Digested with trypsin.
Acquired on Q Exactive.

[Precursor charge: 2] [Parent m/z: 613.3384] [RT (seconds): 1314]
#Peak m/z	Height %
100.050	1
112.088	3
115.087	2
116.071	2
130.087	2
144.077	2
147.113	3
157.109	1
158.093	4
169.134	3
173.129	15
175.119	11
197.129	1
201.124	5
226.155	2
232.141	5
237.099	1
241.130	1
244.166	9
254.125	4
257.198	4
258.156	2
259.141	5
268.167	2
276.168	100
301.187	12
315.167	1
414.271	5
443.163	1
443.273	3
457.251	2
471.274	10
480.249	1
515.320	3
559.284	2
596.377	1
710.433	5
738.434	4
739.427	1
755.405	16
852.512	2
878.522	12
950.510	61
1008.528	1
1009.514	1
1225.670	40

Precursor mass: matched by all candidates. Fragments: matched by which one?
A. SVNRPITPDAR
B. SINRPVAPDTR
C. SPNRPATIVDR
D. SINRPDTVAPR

The answer is B, SINRPVAPDTR. Ion types: b and y; matched: 3 for A, 9 for B, 1 for C and 5 for D.

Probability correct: 0.99
Assignments:
- 112.088: R-NH3 immonium
- 157.109: y1-H2O
- 158.093: y1-NH3
- 169.134: PV-CO internal
- 173.129: a2
- 175.119: y1
- 197.129: PV internal
- 201.124: b2
- 258.156: y2-H2O
- 259.141: y2-NH3
- 268.167: PVA internal
- 276.168: y2
- 315.167: b3
- 443.273: a4
- 471.274: b4
- 480.249: PVAPD internal
- 559.284: y5
- 710.433: a7
- 738.434: b7
- 755.405: y7
- 950.510: b9
- 1008.528: y9-NH3
- 1225.670: precursor